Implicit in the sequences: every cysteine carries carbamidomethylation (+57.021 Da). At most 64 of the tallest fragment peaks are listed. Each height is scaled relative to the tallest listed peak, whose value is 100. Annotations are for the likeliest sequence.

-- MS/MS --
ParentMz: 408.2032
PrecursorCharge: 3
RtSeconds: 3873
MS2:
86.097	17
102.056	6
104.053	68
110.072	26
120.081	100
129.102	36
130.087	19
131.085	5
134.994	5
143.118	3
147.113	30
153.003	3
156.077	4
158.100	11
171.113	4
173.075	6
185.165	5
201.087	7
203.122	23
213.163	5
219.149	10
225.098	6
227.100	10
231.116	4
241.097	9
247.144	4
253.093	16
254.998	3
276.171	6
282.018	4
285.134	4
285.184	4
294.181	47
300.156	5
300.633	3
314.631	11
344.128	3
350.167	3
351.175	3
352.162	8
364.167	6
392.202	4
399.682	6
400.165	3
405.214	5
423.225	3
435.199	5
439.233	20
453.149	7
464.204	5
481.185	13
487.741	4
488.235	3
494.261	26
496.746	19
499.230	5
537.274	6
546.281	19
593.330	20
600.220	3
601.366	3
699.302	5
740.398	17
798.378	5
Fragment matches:
102.056  imm(E)
104.053  imm(M)
110.072  imm(H)
120.081  imm(F)
129.102  y1-18
130.087  y1-17
143.118  int(VA-28)
147.113  y1
171.113  int(VA)
201.087  int(AE)
203.122  a2
219.149  int(FV-28)
225.098  int(DH-28)
231.116  b2
247.144  int(FV)
253.093  int(DH)
276.171  y2-18
285.134  int(HF)
294.181  y2
300.156  int(VAE)
352.162  int(VDH)
405.214  y3-18
423.225  y3
439.233  y7(2+)
487.741  y8-18(2+)
488.235  y8-17(2+)
494.261  y4
496.746  y8(2+)
499.230  int(VDHF)
537.274  y9-18(2+)
546.281  y9(2+)
593.330  y5
740.398  y6
Candidates: {"MVDHFVAEFK": "99%"}
PTMs: none
Chemical formula: C57H83N13O15S
Mass error: +2.1 ppm
Intensity explained: 76%
Bonds covered: 9 of 9
Species: Pristionchus pacificus
Neutral mass: 1221.588 Da

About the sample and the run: The study covers Caenorhabditis briggsae and Pristionchus pacificus. Digested with trypsin. Mass spectrometer Q Exactive Plus, fragmentation HCD.